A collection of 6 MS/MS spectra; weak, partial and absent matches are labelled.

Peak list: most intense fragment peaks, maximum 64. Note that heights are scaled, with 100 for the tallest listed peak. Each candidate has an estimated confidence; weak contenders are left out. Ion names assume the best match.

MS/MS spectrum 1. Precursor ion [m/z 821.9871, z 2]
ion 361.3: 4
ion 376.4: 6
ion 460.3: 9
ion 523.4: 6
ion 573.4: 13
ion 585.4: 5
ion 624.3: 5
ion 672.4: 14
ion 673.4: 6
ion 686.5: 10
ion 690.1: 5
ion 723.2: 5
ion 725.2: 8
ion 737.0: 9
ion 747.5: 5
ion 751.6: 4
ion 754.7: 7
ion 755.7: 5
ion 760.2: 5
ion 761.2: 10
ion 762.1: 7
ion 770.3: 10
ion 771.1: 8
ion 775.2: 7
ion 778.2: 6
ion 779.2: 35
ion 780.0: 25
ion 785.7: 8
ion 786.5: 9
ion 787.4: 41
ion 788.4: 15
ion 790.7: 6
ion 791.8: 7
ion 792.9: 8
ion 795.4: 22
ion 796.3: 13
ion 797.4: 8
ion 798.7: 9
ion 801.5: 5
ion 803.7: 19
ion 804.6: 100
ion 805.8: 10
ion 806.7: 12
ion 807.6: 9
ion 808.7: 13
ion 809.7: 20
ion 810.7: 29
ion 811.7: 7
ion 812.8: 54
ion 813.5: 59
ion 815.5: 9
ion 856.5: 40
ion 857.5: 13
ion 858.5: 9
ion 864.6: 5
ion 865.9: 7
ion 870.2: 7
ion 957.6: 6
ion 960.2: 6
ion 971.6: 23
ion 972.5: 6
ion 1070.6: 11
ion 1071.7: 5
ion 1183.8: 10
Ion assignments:
| m/z | ion |
|---|---|
| 376.4 | y1 |
| 523.4 | y2 |
| 686.5 | y3 |
| 856.5 | y5 |
| 971.6 | y6 |
| 1070.6 | y7 |
| 1183.8 | y8 |
| 361.3 | b1 |
| 460.3 | b2 |
| 573.4 | b3 |
| 672.4 | b4 |
| 787.4 | b5 |
| 957.6 | b7 |
| 812.8 | p-H2O++ |
| 673.4 | b4 M+1 |
| 788.4 | b5 M+1 |
| 857.5 | y5 M+1 |
| 972.5 | y6 M+1 |
| 1071.7 | y7 M+1 |
Candidate: [+229.1629]-MVLVN[+0.9840]AVYFK[+229.1629]
Conf.: 0.99
Other candidates: none

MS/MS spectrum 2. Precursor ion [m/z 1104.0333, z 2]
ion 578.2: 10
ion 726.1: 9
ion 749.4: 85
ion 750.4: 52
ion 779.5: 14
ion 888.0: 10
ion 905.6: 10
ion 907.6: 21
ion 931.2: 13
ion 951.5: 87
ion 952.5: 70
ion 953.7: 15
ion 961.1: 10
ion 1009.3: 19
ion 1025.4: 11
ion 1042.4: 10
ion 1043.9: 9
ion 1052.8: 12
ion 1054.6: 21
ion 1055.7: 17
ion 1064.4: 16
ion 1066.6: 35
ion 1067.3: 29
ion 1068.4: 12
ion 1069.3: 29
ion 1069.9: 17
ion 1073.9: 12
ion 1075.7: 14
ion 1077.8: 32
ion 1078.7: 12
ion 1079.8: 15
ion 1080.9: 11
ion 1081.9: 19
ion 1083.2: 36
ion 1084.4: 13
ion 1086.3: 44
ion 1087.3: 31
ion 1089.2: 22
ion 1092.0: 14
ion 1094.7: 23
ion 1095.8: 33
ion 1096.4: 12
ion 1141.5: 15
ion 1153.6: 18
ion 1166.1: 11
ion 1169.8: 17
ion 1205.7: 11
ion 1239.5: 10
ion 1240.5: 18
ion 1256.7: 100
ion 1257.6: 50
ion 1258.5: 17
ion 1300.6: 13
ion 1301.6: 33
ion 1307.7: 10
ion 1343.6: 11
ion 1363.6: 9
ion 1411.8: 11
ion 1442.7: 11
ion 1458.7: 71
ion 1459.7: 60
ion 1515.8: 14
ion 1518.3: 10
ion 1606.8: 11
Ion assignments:
| m/z | ion |
|---|---|
| 749.4 | y6 |
| 951.5 | y8 |
| 1066.6 | y9 |
| 1153.6 | y10 |
| 1300.6 | y11 |
| 1515.8 | y13 |
| 578.2 | b3 |
| 779.5 | b5 |
| 907.6 | b6 |
| 1054.6 | b7 |
| 1141.5 | b8 |
| 1256.7 | b9 |
| 1343.6 | b10 |
| 1458.7 | b11 |
| 1239.5 | b9-NH3 |
| 750.4 | y6 M+1 |
| 1055.7 | b7 M+1 |
| 1257.6 | b9 M+1 |
| 1459.7 | b11 M+1 |
Candidate: [+229.1629]-SFNNSQFSDSDFVNITR
Conf.: 0.99
Other candidates: none

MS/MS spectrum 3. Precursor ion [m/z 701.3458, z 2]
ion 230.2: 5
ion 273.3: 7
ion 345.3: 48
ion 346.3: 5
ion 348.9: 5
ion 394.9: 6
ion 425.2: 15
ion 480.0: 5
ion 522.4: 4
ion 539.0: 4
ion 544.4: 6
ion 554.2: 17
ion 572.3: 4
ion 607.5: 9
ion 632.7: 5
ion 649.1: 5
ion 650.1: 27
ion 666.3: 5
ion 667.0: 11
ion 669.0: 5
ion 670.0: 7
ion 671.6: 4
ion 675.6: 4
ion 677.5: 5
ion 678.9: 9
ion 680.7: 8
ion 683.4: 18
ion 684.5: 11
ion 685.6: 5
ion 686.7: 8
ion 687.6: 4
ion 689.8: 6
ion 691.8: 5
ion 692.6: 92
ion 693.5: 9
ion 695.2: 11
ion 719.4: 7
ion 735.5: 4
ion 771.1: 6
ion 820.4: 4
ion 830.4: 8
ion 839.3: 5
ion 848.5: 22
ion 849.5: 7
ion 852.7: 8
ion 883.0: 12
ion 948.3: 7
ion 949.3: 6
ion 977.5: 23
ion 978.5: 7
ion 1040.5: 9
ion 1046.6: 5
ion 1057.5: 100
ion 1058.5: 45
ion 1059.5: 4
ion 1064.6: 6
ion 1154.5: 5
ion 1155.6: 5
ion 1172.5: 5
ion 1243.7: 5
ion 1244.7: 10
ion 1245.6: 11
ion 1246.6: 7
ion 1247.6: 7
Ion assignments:
| m/z | ion |
|---|---|
| 425.2 | y3 |
| 554.2 | y4 |
| 683.4 | y5 |
| 1057.5 | y8 |
| 345.3 | b1 |
| 572.3 | b3 |
| 719.4 | b4 |
| 848.5 | b5 |
| 977.5 | b6 |
| 1064.6 | b7 |
| 666.3 | y5-NH3 |
| 1040.5 | y8-NH3 |
| 1046.6 | b7-H2O |
| 544.4 | a3 |
| 820.4 | a5 |
| 692.6 | p-H2O++ |
| 849.5 | b5 M+1 |
| 978.5 | b6 M+1 |
| 1058.5 | y8 M+1 |
Candidate: [+229.1629]-N[+0.9840]NIFEESYR
Conf.: 0.99
Other candidates: none

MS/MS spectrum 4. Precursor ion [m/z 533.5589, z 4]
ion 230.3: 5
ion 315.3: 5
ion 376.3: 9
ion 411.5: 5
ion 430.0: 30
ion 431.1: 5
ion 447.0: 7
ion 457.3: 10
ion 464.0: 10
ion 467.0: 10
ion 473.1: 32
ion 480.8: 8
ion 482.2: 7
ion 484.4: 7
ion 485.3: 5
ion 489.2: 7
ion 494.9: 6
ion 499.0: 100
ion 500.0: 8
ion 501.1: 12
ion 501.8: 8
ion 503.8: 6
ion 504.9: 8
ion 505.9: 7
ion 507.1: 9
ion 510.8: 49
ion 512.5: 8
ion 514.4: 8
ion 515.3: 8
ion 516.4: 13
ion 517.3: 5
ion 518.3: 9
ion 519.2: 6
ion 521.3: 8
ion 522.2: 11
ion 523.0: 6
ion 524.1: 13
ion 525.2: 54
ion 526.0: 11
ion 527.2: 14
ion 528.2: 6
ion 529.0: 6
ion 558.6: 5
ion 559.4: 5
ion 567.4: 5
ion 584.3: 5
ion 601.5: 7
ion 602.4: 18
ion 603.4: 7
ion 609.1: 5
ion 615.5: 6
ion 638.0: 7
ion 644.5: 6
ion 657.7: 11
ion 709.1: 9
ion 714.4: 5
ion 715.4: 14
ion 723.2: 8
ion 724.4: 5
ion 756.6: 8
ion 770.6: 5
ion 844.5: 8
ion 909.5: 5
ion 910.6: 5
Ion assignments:
| m/z | ion |
|---|---|
| 602.4 | y5 |
| 715.4 | y6 |
| 844.5 | y7 |
| 601.5 | y8++ |
| 723.2 | y10++ |
| 457.3 | b2 |
| 558.6 | b3 |
| 644.5 | b7++ |
| 430.0 | b7+++ |
| 709.1 | b8++ |
| 473.1 | b8+++ |
| 510.8 | b9+++ |
| 514.4 | y4-NH3 |
| 584.3 | y5-H2O |
| 756.6 | b9-H2O++ |
| 603.4 | y5 M+1 |
Candidate: K[+229.1629]VTEENK[+229.1629]ELANELR
Conf.: 0.75
Other candidates: another sequence or form, 0.25

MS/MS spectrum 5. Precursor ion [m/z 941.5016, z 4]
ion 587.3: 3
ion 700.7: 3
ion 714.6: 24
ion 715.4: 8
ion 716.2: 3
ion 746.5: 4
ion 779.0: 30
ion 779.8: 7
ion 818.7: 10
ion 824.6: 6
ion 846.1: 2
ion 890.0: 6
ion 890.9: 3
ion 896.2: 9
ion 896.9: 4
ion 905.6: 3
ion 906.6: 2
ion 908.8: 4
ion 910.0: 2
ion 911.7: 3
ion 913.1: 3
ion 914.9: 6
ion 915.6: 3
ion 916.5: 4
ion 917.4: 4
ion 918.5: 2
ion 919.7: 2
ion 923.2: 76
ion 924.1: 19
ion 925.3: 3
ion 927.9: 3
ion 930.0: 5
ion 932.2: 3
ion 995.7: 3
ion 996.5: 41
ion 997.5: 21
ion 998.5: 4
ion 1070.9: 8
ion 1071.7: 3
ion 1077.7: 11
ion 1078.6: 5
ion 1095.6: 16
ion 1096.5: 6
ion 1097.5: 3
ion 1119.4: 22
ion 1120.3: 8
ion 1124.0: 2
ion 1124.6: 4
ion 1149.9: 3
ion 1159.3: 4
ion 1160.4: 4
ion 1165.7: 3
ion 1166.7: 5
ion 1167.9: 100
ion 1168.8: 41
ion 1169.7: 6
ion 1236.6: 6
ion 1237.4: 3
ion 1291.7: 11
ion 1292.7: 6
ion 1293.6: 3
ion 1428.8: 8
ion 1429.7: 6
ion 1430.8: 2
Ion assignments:
| m/z | ion |
|---|---|
| 1077.7 | y9 |
| 1070.9 | y18++ |
| 1119.4 | y19++ |
| 1167.9 | y20++ |
| 779.0 | y20+++ |
| 923.2 | y24+++ |
| 996.5 | b8 |
| 1095.6 | b9 |
| 1291.7 | b11 |
| 1428.8 | b12 |
| 896.2 | b23+++ |
| 997.5 | b8 M+1 |
| 1078.6 | y9 M+1 |
| 1096.5 | b9 M+1 |
| 1292.7 | b11 M+1 |
| 1429.7 | b12 M+1 |
Candidate: [+229.1629]-YYGPGGGDVPVHPPPPLYPLRPEPPQPPISWR via the M+1 peak
Conf.: 0.90
Other candidates: none

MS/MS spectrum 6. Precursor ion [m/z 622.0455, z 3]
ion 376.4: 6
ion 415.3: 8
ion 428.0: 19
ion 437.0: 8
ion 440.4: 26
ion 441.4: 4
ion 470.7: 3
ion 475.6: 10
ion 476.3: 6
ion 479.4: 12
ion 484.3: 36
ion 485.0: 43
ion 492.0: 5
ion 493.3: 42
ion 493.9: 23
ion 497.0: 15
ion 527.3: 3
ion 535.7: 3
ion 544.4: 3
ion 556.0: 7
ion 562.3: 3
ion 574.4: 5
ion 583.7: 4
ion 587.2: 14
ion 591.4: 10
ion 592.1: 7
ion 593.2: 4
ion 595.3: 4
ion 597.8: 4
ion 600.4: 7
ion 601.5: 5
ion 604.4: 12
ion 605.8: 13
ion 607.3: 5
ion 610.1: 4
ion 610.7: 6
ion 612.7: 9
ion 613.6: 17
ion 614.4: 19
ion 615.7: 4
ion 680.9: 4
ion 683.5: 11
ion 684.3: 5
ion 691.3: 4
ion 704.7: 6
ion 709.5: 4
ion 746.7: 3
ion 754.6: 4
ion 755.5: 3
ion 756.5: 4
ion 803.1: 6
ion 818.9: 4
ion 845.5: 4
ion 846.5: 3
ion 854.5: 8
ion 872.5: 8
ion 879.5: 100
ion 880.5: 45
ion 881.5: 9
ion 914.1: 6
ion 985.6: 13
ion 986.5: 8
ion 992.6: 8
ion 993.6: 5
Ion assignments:
| m/z | ion |
|---|---|
| 683.5 | y6 |
| 879.5 | y8 |
| 440.4 | y8++ |
| 992.6 | y9 |
| 497.0 | y9++ |
| 574.4 | b3 |
| 872.5 | b6 |
| 437.0 | b6++ |
| 985.6 | b7 |
| 493.3 | b7++ |
| 591.4 | b9++ |
| 845.5 | b14++ |
| 614.4 | b4-NH3 |
| 854.5 | b6-H2O |
| 484.3 | b7-H2O++ |
| 684.3 | y6 M+1 |
| 880.5 | y8 M+1 |
| 986.5 | b7 M+1 |
| 993.6 | y9 M+1 |
Candidate: TK[+229.1629]DGQILPVPNVVVR
Conf.: 0.55
Other candidates: another sequence or form, 0.45

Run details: Sample: Homo sapiens. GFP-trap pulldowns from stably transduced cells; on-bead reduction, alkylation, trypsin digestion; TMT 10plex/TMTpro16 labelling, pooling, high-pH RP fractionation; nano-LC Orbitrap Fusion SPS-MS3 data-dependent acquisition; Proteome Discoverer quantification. Experimental condition: material: GFP-trap pulldown from cultured cells; treatment: GFP-trap pull-down; method: TMT 10plex, high-pH fractionated, SPS-MS3, Proteome Discoverer result file. Proteins were digested with trypsin. Note that fragmentation was by CID. Fragment tolerance: 0.5 m/z.